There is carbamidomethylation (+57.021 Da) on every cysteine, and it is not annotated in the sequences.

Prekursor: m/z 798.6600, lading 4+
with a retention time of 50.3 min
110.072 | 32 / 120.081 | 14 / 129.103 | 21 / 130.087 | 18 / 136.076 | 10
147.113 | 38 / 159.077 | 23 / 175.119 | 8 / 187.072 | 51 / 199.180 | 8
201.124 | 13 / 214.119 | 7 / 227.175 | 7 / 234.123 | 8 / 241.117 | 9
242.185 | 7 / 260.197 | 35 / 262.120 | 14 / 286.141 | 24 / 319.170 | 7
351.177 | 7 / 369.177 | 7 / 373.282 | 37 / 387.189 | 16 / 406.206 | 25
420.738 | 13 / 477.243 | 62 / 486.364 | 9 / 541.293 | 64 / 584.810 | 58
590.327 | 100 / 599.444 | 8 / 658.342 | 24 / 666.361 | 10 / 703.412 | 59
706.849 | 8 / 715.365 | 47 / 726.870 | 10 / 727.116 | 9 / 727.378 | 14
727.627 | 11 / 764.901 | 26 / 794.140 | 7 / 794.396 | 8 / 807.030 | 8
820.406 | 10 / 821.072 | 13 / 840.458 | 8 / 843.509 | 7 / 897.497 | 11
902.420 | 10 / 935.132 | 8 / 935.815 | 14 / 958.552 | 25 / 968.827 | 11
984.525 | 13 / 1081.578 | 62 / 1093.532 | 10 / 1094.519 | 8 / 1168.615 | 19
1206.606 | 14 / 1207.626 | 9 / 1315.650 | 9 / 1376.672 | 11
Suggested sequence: RAYRFTGHKDAVTCVNFSPSGHLLASGSR
How sure: 99%
Chemical formula: C138H215N45O41S | Precursor error: +8.3 ppm | Share of listed intensity explained: 67% | Bond coverage: 14 of 28 | Protein: POC1 centriolar protein homolog A (POC1A, Q8NBT0) | Location: 53-81 | Taxon: Homo sapiens | Neutral mass: 3190.611 Da | Order taken from the database: R1-C14, G27-S28
Ions assigned: 110.072 (immonium H), 120.081 (immonium F), 136.076 (immonium Y), 159.077 (internal-TG), 175.119 (y1), 187.072 (internal-DA), 199.180 (internal-LL-CO), 201.124 (internal-VT), 214.119 (internal-VN), 227.175 (internal-LL), 234.123 (internal-NF-CO), 262.120 (internal-NF), 286.141 (internal-DAV), 319.170 (y3), 387.189 (internal-DAVT), 406.206 (y4), 420.738 (y8²⁺), 477.243 (y5), 541.293 (y11²⁺), 584.810 (y12²⁺), 590.327 (y6), 658.342 (y13²⁺), 703.412 (y7), 706.849 (y14-NH3²⁺), 715.365 (y14²⁺), 764.901 (y15²⁺), 794.396 (parent-NH3⁴⁺), 897.497 (y9), 984.525 (y10), 1081.578 (y11), 1093.532 (y21-NH3²⁺), 1168.615 (y12)

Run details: Taxon: Homo sapiens. Fragmentation type: HCD.